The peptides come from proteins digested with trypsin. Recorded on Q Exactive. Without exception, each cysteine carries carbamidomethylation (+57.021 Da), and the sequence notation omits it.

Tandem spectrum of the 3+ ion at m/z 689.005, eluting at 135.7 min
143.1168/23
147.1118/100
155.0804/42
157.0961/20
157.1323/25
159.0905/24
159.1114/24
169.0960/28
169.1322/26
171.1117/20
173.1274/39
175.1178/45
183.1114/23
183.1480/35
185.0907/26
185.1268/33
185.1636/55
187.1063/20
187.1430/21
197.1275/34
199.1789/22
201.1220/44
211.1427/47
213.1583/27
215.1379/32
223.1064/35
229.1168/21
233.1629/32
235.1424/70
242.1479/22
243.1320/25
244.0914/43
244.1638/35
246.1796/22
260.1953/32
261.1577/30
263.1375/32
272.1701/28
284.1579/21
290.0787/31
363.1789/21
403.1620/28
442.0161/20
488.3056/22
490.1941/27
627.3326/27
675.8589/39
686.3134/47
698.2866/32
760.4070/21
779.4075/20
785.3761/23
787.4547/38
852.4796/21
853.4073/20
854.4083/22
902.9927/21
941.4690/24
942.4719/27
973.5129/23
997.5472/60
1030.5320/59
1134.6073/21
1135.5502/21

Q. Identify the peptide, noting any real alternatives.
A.
1) CEISPVVSYGGEGLEELVK - 90%

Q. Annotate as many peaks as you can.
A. y1 at 147.11; y10 at 1030.53; b6 at 686.31; internal GGE at 244.09; y7 at 787.45; b2 at 290.08; b3 at 403.16; b4 at 490.19; y9 at 973.51; b7 at 785.38; y2 at 246.18; b8-H2O at 854.41; y4 at 488.31; internal SPV at 284.16; y15-H2O^2+ at 779.41

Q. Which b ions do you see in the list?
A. b2, b3, b4, b6 and b7.

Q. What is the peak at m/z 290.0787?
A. Peak m/z 290.0787 -> b2: the first 2 residues (CE), charge 1+.